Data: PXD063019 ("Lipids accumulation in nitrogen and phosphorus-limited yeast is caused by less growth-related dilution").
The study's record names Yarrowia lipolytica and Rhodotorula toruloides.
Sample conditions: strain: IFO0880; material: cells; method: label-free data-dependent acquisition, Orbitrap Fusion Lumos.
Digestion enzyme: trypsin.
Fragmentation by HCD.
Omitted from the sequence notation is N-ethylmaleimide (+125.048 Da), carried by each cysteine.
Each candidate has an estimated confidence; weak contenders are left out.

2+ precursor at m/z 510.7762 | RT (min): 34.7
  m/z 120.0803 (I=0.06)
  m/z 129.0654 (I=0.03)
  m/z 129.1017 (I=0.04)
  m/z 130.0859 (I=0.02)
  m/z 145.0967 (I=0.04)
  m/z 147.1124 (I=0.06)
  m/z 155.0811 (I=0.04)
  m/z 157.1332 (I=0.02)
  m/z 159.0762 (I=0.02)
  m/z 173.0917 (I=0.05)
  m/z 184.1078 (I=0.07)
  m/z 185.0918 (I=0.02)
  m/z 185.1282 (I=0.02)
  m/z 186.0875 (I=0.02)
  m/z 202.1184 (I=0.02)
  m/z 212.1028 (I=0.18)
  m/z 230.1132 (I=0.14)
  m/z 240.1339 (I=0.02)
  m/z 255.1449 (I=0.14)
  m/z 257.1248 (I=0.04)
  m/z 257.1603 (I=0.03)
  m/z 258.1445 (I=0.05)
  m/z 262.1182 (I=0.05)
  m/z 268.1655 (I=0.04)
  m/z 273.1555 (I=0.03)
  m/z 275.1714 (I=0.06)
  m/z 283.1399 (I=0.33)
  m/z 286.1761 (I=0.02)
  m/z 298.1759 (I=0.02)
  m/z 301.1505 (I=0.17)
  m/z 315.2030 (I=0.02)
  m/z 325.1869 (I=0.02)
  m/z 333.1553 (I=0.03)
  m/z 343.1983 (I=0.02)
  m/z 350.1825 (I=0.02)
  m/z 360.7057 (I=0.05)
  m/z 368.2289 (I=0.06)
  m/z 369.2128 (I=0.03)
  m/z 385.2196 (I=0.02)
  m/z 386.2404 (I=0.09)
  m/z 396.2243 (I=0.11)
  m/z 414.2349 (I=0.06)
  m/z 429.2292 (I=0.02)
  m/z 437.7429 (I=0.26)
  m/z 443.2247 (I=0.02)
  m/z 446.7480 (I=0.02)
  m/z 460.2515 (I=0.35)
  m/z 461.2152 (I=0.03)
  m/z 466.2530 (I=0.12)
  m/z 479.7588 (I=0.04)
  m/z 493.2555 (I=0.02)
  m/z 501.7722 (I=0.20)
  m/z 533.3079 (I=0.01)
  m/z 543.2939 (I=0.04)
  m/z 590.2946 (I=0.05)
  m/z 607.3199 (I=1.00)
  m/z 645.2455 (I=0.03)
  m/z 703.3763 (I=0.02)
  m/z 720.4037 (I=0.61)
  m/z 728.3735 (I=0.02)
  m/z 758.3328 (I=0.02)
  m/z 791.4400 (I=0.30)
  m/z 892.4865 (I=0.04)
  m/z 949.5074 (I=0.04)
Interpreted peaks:
y1 147.1124
y2 275.1714
y4 460.2515
y5 607.3199
y6 720.4037
y6++ 360.7057
y7 791.4400
y7++ 396.2243
y8 892.4865
y8++ 446.7480
y9 949.5074
b2 129.0654
b3 230.1132
b4 301.1505
b5 414.2349
y1-H2O 129.1017
y1-NH3 130.0859
y2-H2O 257.1603
y2-NH3 258.1445
y3-H2O 385.2196
y4-NH3 443.2247
y5-NH3 590.2946
y6-NH3 703.3763
y8-H2O++ 437.7429
y9-H2O++ 466.2530
b3-H2O 212.1028
b4-H2O 283.1399
b6-H2O 543.2939
b8-H2O 728.3735
a3 202.1184
a4 273.1555
a5 386.2404
parent-H2O++ 501.7722
internal-TA-CO 145.0967
internal-TA-H2O 155.0811
internal-AI-CO 157.1332
internal-GT 159.0762
internal-TA 173.0917
internal-AI 185.1282
internal-GQ 186.0875
internal-QQ 257.1248
internal-TAI-H2O 268.1655
internal-TAI 286.1761
internal-FGQ 333.1553
internal-GTAI 343.1983
internal-FGQQ 461.2152
F immonium 120.0803
First choice: AGTAIFGQQK
ID confidence: 0.99
Lower-ranked matches: none in contention
PTMs: none
Formula: C45H73N13O14
Theoretical neutral mass: 1019.5400 Da
Precursor mass error: -2.1 ppm
Explained intensity: 89%
Backbone bonds with an ion: 8 of 9
Precursor neutral mass: 1019.538 Da
Residues the ladder does not order: G7-Q8